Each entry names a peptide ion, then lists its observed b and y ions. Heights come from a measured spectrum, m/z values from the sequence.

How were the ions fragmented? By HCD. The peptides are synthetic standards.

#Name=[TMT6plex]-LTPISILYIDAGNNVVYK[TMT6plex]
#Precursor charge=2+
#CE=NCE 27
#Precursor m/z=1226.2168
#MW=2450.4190
# m/z	abundance	assignment
343.254	350	b1
376.276	539	y1
444.302	999	b2
539.339	689	y2
638.407	400	y3
654.439	330	b4
737.476	70	y4
741.471	180	b5
851.519	120	y5
854.555	609	b6
965.562	50	y6
967.639	599	b7
1004.569	110	y16^2
1022.583	300	y7
1055.093	130	y17^2
1093.620	859	y8
1130.702	340	b8
1208.647	679	y9
1243.786	400	b9
1321.731	270	y10
1358.813	490	b10
1429.850	100	b11
1484.795	300	y11
1597.879	160	y12

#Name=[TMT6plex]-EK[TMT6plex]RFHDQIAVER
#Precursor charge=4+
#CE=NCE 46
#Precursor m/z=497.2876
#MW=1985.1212
# m/z	abundance	assignment
175.119	999	y1
291.529	80	b3^3
304.162	150	y2
358.739	70	b2^2
359.213	100	b1
386.238	60	b5^3
403.230	200	y3
424.580	749	b6^3
436.790	60	b3^2
467.266	260	b7^3
474.267	539	y4
484.251	40	y8^2
504.961	40	b8^3
510.324	50	b4^2
528.640	10	b9^3
578.853	50	b5^2
587.351	230	y5
604.677	10	b11^3
636.367	350	b6^2
700.396	240	b7^2
715.410	300	y6
756.938	20	b8^2
792.457	10	b9^2
830.437	160	y7
967.496	60	y8
1114.564	60	y9

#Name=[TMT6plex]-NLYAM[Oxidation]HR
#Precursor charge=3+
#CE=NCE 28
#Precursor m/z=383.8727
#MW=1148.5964
# m/z	abundance	assignment
156.593	40	y2^2
175.119	130	y1
230.110	20	y3^2
265.629	40	y4^2
312.178	170	y2
344.213	539	b1
347.160	20	y5^2
457.297	999	b2
459.213	150	y3
530.250	280	y4
620.361	150	b3
691.398	70	b4
693.314	30	y5

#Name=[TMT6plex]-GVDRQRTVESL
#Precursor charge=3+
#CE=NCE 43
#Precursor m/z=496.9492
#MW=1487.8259
# m/z	abundance	assignment
132.102	872	y1
219.134	682	y2
287.192	254	b1
329.198	254	b4^2
386.260	380	b2
393.227	143	b5^2
447.245	48	y4
471.278	79	b6^2
494.780	333	y8^2
501.287	999	b3
571.336	48	b8^2
635.857	48	b9^2
704.394	63	y6
785.447	48	b5
832.452	79	y7

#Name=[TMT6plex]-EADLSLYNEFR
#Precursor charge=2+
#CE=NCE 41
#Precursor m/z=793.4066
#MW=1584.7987
# m/z	abundance	assignment
175.119	569	y1
322.187	649	y2
359.213	400	b1
430.250	160	b2
451.230	70	y3
545.277	999	b3
565.273	70	y4
658.361	330	b4
745.393	659	b5
841.420	60	y6
858.477	240	b6
928.452	70	y7
1021.540	60	b7
1041.536	330	y8
1135.583	40	b8
1156.563	40	y9
1227.600	80	y10
1411.694	30	b10

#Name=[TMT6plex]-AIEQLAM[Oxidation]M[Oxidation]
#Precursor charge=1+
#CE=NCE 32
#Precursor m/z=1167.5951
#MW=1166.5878
# m/z	abundance	assignment
166.053	20	y1
301.207	240	b1
313.089	50	y2
384.126	30	y3
414.291	270	b2
543.334	529	b3
671.393	999	b4
784.477	949	b5
855.514	929	b6
1002.549	120	b7

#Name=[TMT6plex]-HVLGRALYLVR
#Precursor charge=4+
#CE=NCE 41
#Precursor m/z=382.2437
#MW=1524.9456
# m/z	abundance	assignment
175.119	909	y1
184.118	240	b1^2
274.187	210	y2
367.229	999	b1
387.271	230	y3
396.756	160	b5^2
432.274	50	b6^2
466.298	180	b2
474.293	140	y8^2
488.816	40	b7^2
530.835	200	y9^2
550.335	190	y4
579.382	50	b3
580.369	70	y10^2
663.419	100	y5
734.456	200	y6

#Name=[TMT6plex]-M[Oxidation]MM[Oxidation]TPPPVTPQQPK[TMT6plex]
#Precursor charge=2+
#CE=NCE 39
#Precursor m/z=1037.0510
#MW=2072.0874
# m/z	abundance	assignment
376.276	130	y1
377.206	120	b1
473.328	999	y2
508.246	70	b2
562.337	10	y8^2
601.387	80	y3
610.864	140	y9^2
655.281	50	b3
659.390	130	y10^2
729.446	20	y4
756.329	90	b4
826.498	509	y5
927.546	130	y6
1026.615	10	y7
1123.667	70	y8
1220.720	100	y9
1317.773	160	y10